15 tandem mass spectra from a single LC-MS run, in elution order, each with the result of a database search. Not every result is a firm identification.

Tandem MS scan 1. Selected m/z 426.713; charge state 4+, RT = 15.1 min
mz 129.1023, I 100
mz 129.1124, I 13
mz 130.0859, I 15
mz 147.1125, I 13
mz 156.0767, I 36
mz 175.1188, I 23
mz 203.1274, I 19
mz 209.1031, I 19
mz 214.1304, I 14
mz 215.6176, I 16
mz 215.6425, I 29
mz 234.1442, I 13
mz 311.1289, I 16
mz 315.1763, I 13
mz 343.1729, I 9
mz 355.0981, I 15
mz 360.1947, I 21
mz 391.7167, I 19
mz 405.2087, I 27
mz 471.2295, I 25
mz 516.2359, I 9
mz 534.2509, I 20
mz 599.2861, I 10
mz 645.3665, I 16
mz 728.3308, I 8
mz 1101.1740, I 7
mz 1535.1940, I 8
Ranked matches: unidentified

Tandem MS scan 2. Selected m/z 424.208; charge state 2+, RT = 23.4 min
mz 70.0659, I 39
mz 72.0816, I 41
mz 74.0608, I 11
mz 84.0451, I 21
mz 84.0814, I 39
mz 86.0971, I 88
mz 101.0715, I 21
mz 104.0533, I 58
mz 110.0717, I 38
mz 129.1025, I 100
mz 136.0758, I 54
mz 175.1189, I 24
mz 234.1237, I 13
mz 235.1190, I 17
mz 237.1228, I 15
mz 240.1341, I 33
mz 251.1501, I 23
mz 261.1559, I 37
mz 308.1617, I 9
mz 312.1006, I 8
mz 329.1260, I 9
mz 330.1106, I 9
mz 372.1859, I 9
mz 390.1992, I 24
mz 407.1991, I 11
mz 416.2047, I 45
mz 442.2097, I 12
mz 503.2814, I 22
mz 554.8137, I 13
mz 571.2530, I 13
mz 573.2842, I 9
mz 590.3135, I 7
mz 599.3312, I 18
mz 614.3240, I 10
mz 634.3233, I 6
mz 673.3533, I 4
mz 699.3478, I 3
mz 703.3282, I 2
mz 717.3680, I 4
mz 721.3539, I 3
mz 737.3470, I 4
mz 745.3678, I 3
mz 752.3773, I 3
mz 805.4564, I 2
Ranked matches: unidentified

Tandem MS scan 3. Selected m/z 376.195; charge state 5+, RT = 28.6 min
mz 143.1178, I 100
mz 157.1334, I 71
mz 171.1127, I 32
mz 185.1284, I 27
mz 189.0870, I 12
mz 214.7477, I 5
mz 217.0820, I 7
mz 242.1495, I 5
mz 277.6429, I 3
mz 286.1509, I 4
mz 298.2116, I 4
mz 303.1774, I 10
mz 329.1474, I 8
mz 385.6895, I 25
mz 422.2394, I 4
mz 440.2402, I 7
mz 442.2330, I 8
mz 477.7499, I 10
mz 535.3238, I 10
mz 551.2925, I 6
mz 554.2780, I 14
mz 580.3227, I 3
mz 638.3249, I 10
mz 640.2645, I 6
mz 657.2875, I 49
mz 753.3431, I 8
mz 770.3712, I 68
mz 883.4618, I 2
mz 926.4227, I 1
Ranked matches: no confident match
Some peaks fit a peptide that may have been co-isolated: AVAILCNHQR, charge 3, m/z 375.54; its peaks: b2 171.1127, b3 242.1495, y2 303.1774, y4 554.2780, y5 657.2875, y6 770.3712, y7 883.4618

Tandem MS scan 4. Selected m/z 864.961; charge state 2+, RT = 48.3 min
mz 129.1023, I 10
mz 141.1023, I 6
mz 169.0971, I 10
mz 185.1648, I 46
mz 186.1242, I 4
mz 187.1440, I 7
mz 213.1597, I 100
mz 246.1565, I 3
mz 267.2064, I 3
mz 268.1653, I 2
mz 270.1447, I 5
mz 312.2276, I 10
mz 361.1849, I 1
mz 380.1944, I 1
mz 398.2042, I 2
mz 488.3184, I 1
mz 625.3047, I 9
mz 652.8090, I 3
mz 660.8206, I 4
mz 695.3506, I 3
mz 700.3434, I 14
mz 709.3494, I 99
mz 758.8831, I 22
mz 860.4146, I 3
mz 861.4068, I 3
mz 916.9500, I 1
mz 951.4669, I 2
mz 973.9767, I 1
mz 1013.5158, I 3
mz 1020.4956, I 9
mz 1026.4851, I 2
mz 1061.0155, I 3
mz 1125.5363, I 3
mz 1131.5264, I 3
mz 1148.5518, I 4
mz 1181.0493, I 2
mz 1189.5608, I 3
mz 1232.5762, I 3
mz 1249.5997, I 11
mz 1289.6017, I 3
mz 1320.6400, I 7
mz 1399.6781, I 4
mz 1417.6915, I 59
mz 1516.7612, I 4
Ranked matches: no reliable match

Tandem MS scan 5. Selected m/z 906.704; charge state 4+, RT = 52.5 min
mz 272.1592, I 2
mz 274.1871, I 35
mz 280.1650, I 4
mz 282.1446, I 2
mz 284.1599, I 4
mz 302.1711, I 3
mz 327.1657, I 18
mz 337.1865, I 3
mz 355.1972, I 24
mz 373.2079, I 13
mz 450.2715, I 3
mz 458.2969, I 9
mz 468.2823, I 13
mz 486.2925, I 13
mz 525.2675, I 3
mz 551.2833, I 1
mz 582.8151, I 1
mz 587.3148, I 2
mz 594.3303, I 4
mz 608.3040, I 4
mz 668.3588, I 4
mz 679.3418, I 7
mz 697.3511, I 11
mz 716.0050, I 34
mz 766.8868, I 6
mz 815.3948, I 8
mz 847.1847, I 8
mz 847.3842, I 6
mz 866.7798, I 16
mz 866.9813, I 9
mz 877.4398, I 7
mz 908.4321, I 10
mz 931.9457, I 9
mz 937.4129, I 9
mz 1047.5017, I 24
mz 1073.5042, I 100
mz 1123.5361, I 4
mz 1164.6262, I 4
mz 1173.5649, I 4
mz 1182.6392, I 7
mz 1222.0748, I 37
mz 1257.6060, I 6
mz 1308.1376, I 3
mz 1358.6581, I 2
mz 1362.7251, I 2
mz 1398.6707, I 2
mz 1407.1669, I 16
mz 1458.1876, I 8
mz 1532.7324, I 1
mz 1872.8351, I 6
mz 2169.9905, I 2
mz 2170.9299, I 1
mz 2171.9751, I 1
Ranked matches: none found

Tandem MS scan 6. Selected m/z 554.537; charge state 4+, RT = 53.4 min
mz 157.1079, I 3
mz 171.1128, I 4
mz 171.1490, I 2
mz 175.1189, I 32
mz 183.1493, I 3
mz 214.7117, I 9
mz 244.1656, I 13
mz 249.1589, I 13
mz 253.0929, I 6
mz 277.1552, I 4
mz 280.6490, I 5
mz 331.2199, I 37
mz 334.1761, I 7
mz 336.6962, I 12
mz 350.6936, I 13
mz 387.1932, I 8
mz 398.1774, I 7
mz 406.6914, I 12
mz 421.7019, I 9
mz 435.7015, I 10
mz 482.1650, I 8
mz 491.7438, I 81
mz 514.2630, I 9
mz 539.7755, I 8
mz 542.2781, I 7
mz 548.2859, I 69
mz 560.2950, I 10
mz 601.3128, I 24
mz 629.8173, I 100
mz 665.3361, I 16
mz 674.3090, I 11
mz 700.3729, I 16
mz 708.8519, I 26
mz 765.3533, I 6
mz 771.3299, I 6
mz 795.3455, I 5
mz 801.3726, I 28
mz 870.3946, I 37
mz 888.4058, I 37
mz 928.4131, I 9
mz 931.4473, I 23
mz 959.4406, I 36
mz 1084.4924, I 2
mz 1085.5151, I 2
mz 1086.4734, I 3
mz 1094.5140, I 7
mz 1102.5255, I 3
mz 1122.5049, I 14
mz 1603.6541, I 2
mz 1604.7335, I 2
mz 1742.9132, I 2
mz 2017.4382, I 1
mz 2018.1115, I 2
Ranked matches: no peptide assigned

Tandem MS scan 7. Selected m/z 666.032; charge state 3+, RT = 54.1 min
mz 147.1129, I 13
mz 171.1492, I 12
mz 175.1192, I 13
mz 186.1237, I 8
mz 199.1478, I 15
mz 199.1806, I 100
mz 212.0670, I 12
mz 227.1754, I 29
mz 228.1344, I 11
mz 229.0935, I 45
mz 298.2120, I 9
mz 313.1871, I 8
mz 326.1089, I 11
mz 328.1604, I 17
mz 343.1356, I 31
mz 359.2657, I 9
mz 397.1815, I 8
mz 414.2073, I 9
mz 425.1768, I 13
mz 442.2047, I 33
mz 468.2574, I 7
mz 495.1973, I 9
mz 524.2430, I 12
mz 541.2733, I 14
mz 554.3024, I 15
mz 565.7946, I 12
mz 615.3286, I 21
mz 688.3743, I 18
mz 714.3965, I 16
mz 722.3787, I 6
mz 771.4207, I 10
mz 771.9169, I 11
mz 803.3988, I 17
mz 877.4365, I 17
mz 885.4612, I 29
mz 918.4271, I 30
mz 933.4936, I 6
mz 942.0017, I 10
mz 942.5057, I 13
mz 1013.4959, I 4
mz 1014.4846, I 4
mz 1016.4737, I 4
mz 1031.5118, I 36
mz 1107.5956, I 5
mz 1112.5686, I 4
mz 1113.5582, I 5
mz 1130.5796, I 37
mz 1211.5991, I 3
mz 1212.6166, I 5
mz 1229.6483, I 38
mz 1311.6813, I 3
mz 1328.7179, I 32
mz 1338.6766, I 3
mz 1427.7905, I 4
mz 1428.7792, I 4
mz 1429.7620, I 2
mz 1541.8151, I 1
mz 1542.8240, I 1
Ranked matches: no reliable match

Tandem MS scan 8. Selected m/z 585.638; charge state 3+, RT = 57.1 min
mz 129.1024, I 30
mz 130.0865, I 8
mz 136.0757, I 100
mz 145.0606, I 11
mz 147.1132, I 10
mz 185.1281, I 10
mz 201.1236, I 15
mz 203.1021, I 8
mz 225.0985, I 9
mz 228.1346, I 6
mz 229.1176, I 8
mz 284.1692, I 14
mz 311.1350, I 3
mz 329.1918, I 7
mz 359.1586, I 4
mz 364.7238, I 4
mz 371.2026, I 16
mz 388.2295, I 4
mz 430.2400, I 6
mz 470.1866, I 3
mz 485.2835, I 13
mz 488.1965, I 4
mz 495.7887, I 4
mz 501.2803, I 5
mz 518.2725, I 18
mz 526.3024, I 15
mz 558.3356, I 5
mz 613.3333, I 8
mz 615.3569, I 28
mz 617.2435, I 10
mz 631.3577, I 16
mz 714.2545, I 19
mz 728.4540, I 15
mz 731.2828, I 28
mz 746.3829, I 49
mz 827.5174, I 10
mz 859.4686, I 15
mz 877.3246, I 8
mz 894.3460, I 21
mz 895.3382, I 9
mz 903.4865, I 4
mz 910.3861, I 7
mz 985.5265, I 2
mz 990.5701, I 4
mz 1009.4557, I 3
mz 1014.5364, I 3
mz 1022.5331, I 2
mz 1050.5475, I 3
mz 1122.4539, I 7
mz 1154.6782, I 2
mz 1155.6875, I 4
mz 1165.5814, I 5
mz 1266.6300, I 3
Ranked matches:
1. QSISDSFYVLGGKTPR 85%
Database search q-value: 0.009; Protein: SWI/SNF-related matrix-associated actin-dependent regulator of chromatin subfamily A-like protein 1 (Smarcal1, Q8BJL0); Position in protein: 169-184
Peak identities: {"y5": 558.3356, "y6": 615.3569, "y7^2+": 364.7238, "y8": 827.5174, "y9": 990.5701, "y9^2+": 495.7887, "b8-H2O": 910.3861, "b9-H2O": 1009.4557, "internal-LGG": 228.1346, "immonium Y": 136.0757}
Probable co-eluting peptide: KDDEENYLDLFSHK, charge 3, m/z 584.94; its peaks: y1 147.1132, y2 284.1692, b3 359.1586, y3 371.2026, b4 488.1965, y4 518.2725, b5 617.2435, y5 631.3577, b6 731.2828, y6 746.3829, y7 859.4686, b7 894.3460, y8 1022.5331, b9 1122.4539

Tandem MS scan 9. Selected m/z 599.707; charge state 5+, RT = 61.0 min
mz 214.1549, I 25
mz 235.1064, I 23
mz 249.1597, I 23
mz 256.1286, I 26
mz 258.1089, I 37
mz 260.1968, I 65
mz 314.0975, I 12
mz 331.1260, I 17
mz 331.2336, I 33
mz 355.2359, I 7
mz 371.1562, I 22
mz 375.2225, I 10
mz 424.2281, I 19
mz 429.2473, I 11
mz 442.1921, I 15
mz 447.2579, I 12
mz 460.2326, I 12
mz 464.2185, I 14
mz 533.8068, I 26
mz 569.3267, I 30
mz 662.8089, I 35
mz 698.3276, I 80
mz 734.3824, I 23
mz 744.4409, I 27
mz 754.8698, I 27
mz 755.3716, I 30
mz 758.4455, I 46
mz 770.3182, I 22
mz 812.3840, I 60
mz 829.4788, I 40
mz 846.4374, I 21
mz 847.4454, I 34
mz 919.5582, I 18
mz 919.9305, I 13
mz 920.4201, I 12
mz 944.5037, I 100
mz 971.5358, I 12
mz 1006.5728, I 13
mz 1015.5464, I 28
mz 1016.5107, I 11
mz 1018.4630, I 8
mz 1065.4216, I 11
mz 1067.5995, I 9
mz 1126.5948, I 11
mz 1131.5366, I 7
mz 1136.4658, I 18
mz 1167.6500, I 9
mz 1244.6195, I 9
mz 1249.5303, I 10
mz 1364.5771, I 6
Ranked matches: not identified

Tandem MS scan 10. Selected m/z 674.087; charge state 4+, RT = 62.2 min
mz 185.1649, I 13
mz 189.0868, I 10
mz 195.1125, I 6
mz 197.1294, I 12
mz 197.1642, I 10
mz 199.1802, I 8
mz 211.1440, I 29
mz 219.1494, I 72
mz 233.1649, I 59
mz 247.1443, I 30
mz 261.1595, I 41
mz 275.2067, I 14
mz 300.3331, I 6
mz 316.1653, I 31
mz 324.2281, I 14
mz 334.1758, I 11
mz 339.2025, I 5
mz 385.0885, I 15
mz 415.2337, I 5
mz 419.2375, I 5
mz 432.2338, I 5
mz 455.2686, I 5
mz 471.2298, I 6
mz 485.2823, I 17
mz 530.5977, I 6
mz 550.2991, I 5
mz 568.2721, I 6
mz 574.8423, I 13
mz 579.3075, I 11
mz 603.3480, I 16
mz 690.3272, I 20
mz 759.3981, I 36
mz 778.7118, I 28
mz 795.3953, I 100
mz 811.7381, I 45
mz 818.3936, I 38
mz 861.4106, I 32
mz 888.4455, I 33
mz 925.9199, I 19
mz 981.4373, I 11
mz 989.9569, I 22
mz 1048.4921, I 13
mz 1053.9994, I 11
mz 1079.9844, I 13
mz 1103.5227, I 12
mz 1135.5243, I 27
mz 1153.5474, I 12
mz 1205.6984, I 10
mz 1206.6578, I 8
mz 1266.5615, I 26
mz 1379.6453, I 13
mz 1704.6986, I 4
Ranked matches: unassigned

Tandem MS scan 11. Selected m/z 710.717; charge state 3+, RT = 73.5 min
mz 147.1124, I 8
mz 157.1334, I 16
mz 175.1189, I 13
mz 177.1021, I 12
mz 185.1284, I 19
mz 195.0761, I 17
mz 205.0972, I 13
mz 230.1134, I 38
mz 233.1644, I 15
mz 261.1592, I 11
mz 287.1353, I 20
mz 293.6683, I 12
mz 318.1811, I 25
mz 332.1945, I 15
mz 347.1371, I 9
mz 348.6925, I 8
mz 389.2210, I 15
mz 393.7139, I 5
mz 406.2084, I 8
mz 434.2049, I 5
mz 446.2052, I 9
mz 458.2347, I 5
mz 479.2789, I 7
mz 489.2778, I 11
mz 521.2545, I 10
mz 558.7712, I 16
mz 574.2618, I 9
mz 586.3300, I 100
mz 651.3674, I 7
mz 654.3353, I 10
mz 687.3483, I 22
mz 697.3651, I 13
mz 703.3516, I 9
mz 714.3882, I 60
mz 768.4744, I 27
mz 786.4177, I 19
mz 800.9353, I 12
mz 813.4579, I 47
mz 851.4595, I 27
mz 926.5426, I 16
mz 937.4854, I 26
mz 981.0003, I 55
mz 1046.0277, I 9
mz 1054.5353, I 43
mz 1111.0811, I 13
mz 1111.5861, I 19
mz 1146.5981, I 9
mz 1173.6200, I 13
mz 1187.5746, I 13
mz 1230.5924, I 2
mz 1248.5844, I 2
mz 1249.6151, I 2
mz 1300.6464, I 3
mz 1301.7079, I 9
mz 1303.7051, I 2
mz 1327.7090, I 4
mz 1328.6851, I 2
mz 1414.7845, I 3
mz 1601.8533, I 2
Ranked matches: unassigned

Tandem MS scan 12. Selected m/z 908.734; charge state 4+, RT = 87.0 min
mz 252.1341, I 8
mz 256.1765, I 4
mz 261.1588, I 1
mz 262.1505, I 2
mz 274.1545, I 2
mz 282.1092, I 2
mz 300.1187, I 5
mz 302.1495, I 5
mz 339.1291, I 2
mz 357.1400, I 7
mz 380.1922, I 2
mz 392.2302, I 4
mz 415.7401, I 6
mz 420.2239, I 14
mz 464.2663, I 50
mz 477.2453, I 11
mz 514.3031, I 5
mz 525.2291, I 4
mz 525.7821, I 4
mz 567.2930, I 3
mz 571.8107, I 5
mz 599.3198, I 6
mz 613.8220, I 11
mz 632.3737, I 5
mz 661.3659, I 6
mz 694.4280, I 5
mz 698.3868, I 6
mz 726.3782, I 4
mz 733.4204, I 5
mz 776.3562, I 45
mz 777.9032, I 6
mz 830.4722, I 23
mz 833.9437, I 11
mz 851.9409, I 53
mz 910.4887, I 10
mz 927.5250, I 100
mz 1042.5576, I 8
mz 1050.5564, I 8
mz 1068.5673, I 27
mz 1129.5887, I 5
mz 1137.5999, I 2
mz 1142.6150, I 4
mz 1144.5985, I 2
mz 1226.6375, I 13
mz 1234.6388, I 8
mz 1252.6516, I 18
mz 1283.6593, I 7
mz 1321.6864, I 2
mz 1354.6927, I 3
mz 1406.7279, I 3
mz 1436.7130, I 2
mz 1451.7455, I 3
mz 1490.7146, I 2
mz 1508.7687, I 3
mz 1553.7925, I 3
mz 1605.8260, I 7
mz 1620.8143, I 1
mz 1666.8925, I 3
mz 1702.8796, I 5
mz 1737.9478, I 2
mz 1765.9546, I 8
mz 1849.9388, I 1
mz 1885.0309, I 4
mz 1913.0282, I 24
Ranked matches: no confident match

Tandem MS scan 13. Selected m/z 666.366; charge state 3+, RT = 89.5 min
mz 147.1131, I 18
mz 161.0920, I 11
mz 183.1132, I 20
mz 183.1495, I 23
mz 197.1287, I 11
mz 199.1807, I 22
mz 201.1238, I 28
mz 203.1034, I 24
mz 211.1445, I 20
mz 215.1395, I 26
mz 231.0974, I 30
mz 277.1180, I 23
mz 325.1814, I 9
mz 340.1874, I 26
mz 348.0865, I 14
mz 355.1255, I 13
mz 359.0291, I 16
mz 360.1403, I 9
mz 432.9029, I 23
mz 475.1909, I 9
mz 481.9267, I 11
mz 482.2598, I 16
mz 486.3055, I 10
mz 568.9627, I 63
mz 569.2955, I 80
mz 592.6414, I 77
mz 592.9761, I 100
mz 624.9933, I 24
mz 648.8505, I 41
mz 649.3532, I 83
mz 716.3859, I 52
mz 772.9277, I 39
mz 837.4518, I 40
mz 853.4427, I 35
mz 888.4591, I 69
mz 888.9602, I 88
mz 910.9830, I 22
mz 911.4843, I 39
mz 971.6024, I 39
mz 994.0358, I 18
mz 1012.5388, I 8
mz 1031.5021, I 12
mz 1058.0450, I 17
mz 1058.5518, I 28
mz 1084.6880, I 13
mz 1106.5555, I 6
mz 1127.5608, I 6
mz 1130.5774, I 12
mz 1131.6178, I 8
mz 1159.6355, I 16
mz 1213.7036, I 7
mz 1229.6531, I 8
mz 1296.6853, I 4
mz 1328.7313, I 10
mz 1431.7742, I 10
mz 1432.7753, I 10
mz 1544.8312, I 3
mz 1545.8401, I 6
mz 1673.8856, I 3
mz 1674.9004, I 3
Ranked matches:
1. LPLEQVERGHPEPPLTGK 50%
Peak identities: {"y1": 147.1131, "y14": 1544.8312, "y14^2+": 772.9277, "y15": 1673.8856, "y15^2+": 837.4518, "b2": 211.1445, "b10": 1159.6355, "y4-NH3^2+": 201.1238, "b15-H2O": 1674.9004, "b16-H2O^2+": 888.4591, "b16-NH3^2+": 888.9602, "a2": 183.1495, "internal-PLE": 340.1874}

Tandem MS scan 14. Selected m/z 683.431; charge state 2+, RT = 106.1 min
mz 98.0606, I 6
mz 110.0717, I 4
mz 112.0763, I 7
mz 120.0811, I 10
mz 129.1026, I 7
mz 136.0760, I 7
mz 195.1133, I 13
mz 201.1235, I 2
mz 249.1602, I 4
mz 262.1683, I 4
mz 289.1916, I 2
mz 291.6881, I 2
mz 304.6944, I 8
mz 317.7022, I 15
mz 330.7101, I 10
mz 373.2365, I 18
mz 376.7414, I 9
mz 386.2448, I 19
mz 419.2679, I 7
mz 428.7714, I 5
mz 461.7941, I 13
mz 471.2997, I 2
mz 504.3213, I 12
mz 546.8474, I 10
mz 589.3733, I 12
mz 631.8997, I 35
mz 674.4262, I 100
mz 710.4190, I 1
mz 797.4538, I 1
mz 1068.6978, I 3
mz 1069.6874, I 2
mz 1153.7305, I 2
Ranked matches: none found

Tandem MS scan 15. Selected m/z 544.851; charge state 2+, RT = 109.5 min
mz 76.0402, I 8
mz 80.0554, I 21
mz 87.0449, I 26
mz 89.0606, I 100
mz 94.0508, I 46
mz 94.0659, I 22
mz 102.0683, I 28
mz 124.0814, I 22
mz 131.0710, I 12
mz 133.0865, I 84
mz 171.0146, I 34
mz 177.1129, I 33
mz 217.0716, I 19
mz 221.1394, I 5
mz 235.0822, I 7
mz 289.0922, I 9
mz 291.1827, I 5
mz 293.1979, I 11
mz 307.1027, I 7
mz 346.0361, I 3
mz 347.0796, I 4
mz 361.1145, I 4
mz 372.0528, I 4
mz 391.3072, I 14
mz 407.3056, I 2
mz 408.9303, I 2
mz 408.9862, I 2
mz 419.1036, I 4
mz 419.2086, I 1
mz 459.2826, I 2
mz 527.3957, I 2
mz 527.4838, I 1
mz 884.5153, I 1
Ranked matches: unknown

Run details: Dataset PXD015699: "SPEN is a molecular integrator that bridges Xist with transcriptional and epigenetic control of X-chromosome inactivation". Taxonomy: Mus musculus. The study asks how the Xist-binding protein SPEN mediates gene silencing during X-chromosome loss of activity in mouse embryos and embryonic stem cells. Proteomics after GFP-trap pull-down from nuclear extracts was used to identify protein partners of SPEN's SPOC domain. Sample conditions: material: nuclear extract; extract: GFP-trap immunoprecipitate. Protein cleavage by trypsin. The measurements used Q Exactive HF-X as the mass spectrometer and HCD for fragmentation.